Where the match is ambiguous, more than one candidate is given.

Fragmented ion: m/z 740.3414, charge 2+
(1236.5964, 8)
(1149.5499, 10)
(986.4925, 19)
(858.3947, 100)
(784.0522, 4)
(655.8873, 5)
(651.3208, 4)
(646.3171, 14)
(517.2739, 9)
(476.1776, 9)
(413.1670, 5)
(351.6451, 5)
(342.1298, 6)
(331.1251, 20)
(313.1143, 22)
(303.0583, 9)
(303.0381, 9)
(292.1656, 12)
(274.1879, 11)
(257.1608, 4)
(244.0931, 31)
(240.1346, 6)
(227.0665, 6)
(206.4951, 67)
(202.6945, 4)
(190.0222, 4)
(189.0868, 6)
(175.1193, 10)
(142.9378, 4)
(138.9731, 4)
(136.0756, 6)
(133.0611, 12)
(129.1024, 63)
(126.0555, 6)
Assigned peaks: {"y1 +R": 175.1193, "y2 +V": 274.1879, "y4 +NE": 517.2739, "y5 +E": 646.3171, "y7 +PD": 858.3947, "y8 +K": 986.4925, "y9 +Y": 1149.5499, "y10 +S": 1236.5964, "b2 +DQ": 244.0931, "b3 +S": 331.1251, "y2-17": 257.1608, "b2-17": 227.0665, "b3-18": 313.1143, "b4-18": 476.1776, "YK internal": 292.1656, "PDE internal": 342.1298, "Imm-Y": 136.0756}
Possible sequences:
1) DQSYKPDENEVR	99%
Intensity explained: 58%; Bond coverage: 8 of 11; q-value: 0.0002; Source protein: Bifunctional purine biosynthesis protein ATIC (ATIC, P31939); Position in protein: 368-379; Taxon: Homo sapiens; Neutral mass: 1478.668 Da; Specificity: one end was not made by the enzyme

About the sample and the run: Organism: Homo sapiens. Proteins were digested with trypsin. The peptide ions were fragmented by HCD; the mass spectrometer was Q Exactive HF.